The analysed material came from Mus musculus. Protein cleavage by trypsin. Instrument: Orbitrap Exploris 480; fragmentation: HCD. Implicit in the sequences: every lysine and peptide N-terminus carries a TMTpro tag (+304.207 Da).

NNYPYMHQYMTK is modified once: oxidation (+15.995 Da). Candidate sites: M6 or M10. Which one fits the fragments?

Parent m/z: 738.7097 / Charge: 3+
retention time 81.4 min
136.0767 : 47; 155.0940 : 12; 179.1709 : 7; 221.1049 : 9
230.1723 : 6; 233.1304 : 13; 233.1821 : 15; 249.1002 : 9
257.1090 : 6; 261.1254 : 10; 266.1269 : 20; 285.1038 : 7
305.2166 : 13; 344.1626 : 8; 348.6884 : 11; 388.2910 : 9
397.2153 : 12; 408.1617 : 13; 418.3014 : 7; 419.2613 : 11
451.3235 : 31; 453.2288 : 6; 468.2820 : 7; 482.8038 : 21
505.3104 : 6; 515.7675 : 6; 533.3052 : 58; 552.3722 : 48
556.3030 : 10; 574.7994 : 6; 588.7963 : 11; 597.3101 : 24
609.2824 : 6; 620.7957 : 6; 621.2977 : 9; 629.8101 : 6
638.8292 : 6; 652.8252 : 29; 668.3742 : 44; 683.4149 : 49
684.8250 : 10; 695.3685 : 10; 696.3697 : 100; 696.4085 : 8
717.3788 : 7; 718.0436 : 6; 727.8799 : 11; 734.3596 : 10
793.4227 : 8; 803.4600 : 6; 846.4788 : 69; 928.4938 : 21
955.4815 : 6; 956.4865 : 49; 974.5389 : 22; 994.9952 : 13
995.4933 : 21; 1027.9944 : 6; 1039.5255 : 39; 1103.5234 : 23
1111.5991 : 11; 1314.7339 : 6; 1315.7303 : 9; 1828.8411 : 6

ion(s): y3 at 683.4149, y4 at 846.4788 and b6 at 1103.5234 | fits: M6 | does not fit: M10. The peptide is NNYPYM(ox)HQYMTK; the site is M6.

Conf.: 0.99
Peak annotations: {"y1": 451.3235, "y2": 552.3722, "y3": 683.4149, "y4": 846.4788, "y5": 974.5389, "y6": 1111.5991, "y6(2+)": 556.3030, "b1": 419.2613, "b2": 533.3052, "b3": 696.3697, "b4": 793.4227, "b5": 956.4865, "b6": 1103.5234, "b7(2+)": 620.7957, "b8(2+)": 684.8250, "b6-CH4SO": 1039.5255, "a2": 505.3104, "a3": 668.3742, "a5": 928.4938, "parent-CH4SO(3+)": 717.3788, "int(YP-CO)": 233.1304, "int(M(ox)H-CO)": 257.1090, "int(YP)": 261.1254, "int(HQ)": 266.1269, "int(M(ox)H)": 285.1038, "int(PYM(ox))": 408.1617, "Y immonium": 136.0767, "intact tag": 305.2166}